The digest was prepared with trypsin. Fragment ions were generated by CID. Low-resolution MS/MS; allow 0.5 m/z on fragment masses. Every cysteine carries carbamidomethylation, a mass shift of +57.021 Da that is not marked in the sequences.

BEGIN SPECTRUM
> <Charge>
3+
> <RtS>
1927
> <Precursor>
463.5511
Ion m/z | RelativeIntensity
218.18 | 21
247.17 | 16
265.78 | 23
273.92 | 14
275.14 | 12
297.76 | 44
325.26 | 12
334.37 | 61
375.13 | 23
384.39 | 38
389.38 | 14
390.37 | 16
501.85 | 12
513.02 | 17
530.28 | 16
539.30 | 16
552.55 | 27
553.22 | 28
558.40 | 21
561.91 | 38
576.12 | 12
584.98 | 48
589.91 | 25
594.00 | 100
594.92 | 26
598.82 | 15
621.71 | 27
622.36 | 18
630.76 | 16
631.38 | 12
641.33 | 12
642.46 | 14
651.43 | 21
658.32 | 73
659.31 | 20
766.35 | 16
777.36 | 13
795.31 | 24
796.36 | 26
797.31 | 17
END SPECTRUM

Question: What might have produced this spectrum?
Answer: SDALRDHHYM(+15.99)K
Probability: 99%

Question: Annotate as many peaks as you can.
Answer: b3 273.92; y4²⁺ 297.76; y7²⁺ 501.85; y8²⁺ 558.40; y4-H2O 576.12; y9-H2O²⁺ 584.98; y9²⁺ or y4 594.00; b10²⁺ 621.71; y10²⁺ 651.43; b6 658.32; b6 M+1 659.31; b7 795.31